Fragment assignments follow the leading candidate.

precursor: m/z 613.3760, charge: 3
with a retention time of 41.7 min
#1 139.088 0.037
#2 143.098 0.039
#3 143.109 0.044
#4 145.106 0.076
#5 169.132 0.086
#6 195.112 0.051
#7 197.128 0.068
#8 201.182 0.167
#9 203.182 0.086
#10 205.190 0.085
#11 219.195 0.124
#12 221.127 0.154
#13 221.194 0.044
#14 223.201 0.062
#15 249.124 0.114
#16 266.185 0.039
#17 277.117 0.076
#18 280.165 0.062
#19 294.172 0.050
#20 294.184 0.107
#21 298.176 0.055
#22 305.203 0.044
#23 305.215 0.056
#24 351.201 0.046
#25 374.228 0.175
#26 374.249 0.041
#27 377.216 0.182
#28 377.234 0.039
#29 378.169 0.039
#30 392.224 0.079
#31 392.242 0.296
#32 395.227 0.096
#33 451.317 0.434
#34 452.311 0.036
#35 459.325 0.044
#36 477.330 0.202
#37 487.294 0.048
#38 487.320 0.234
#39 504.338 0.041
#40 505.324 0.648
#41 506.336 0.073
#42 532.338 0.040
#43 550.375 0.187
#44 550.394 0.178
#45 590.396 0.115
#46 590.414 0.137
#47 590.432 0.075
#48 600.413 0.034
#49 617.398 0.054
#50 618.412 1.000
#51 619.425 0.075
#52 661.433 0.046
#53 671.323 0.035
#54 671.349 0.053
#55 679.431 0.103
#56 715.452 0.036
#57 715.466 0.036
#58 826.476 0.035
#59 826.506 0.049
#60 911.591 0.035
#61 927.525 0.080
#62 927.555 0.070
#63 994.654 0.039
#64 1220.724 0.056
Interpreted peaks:
y1 +K(itraq8): 451.317
y2 +V: 550.394
y3 +E: 679.431
y4 +F: 826.506
y5 +T: 927.555
y8 +PPV: 1220.724
b1 +(itraq8)-S: 392.242
b2 +L: 505.324
b3 +I: 618.412
b4 +P: 715.466
b6 +PV: 911.591
b2-18: 487.320
b3-18: 600.413
a2: 477.330
a3: 590.414
int PP: 195.112
int PV: 197.128
int TF: 249.124
int FE: 277.117
int PVT-18: 280.165
int PPV: 294.184
int PVT: 298.176
int TFE: 378.169
int PPVT: 395.227
tag ion: 305.215
Putative IDs: {"(itraq8)-SLIPPVTFEVK(itraq8)": "very high, 99%"}
PTMs: an iTRAQ 8-plex tag on the N-terminus and an iTRAQ 8-plex tag on K11
Elemental formula: C73[13C]14H144N18[15N]2O22
Mass error: -6.1 ppm
Explained intensity: 60%
Source protein: phosphatidylinositol-3,4,5-trisphosphate 5-phosphatase (INPP5D, A0ABI8A194)
Organism: Felis catus
Observed mass: 1837.106 Da

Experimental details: The biological material was derived from Felis catus. Tissue lysed in urea/thiourea, trypsin digestion, 8-plex iTRAQ labelling, SCX into 20 fractions, nanoLC on C18, TripleTOF 5600 data-dependent acquisition. Sample conditions: time: 7 days post-infection. Protease: trypsin. The experiment used TripleTOF 5600 as its mass spectrometer.